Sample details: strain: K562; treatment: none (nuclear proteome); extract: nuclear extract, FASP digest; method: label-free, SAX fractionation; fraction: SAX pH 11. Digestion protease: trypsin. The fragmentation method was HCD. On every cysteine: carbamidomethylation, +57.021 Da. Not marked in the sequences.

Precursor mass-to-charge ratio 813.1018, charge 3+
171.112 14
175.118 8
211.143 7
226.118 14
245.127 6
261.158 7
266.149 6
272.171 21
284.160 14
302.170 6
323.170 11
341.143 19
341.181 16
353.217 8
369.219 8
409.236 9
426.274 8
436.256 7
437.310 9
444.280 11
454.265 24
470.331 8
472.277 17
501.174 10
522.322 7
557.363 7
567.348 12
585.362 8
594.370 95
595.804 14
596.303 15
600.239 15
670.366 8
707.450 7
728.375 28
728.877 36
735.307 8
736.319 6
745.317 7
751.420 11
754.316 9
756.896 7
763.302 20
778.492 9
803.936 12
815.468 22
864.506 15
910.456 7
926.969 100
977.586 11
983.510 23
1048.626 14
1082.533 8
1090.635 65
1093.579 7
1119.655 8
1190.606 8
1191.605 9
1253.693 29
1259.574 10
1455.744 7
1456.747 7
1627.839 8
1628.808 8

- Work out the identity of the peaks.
  y1 at 175.118, y2 at 272.171, y5 at 594.370, y6 at 707.450, y7 at 778.492, y10 at 1090.635, y11 at 1253.693, y13++ at 756.896, y16++ at 926.969, y17++ at 983.510, b2 at 171.112, b5 at 472.277, b6 at 585.362, b4-H2O at 341.181, b5-H2O at 454.265, b6-H2O at 567.348, a5 at 444.280, a6 at 557.363, int LP at 211.143, int PQ at 226.118, int ITS-H2O at 284.160, int ITS at 302.170, int PQD at 341.143, int PQDC at 501.174, int PQDCV at 600.239, int PQDCVY at 763.302

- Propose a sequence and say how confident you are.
  GITSLLPQDCVYPSQALPPKPR 0.99
Probable second peptide in the scan: QTFEAAILTQLHPR (2+, m/z 812.94): y6 at 751.420, y7 at 864.506, y8 at 977.586, y9 at 1048.626, y10 at 1119.655